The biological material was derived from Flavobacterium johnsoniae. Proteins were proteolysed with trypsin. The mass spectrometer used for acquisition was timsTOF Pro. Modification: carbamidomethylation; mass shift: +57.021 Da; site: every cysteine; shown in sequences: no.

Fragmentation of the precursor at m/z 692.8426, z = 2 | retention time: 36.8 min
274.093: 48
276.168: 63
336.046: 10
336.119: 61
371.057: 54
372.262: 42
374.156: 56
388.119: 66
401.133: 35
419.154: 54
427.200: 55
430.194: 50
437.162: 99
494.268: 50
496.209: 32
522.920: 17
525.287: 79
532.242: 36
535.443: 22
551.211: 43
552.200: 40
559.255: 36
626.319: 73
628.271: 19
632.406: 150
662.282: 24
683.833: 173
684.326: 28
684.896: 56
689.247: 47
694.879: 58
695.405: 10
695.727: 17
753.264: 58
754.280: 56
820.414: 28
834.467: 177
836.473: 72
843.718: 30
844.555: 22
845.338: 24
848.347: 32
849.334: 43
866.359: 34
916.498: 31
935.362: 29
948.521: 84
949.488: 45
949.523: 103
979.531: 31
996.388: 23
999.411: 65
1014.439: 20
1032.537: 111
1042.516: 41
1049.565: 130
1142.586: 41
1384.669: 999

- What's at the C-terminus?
  K, that is, lysine.

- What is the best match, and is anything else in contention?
  DGYTNSDIFKPK (prob. 99%)

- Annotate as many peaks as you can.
  y3 372.26, y5 632.41, y7 834.47, y8 948.52, y9 1049.57, y9++ 525.29, b3 336.12, b4 437.16, b5 551.21, b7 753.26, b8 866.36, y9-NH3 1032.54, y11-H2O++ 626.32, b4-H2O 419.15, b8-H2O 848.35, b8-NH3 849.33, b9-NH3 996.39, precursor-H2O++ 683.83, precursor-NH3++ 684.33, precursor 1384.67, internal NSDI 430.19

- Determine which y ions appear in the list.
  y3, y5, y7, y8 and y9.

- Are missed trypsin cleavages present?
  No missed sites.